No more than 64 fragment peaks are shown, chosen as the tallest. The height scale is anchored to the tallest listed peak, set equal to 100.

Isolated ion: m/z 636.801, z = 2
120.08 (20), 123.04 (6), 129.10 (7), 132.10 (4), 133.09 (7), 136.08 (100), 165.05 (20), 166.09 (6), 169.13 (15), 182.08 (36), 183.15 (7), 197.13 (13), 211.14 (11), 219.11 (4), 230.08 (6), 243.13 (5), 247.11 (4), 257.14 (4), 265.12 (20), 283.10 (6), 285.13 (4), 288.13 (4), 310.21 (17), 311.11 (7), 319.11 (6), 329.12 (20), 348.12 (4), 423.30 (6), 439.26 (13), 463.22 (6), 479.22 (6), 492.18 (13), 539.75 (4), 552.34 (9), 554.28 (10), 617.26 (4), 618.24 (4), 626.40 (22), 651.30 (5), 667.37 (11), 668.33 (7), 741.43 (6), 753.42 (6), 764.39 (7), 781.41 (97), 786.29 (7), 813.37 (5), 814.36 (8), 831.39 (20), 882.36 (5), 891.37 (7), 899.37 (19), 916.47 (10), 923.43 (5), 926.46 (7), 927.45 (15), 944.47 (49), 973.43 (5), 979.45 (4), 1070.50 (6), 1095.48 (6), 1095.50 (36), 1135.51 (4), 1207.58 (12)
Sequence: IPVLEDNYM(+15.99)Y
Assignment confidence: confident
Formula: C58H85N11O19S | Theoretical neutral mass: 1271.5744 Da | Bond coverage: 8 of 9 | Protein's organism: Homo sapiens | Residues the ladder does not order: I1-P2
Peak assignments:
| m/z | ion |
|---|---|
| 182.08 | y1 |
| 329.12 | y2 |
| 492.18 | y3 |
| 211.14 | b2 |
| 310.21 | b3 |
| 423.30 | b4 |
| 552.34 | b5 |
| 667.37 | b6 |
| 781.41 | b7 |
| 944.47 | b8 |
| 265.12 | y2-CH4SO |
| 311.11 | y2-H2O |
| 786.29 | y6-CH4SO |
| 899.37 | y7-CH4SO |
| 1095.50 | y9-CH4SO |
| 764.39 | b7-NH3 |
| 926.46 | b8-H2O |
| 927.45 | b8-NH3 |
| 183.15 | a2 |
| 753.42 | a7 |
| 916.47 | a8 |
| 169.13 | int(PV-CO) |
| 197.13 | int(PV) |
| 243.13 | int(LE) |
| 439.26 | int(PVLE) |
| 554.28 | int(PVLED) |
| 136.08 | immonium Y |

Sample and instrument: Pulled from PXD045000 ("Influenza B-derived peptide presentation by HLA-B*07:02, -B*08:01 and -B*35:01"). Sample origin: Homo sapiens. Sample details: strain: C1R.B*35:01; material: B-lymphoblastoid cells; genotype: transfected with HLA-B*35:01; treatment: uninfected; extract: HLA class I peptides immunopurified with W6/32 antibody; fraction: pool 5. The samples were not digested with a protease. The mass spectrometer was Q Exactive.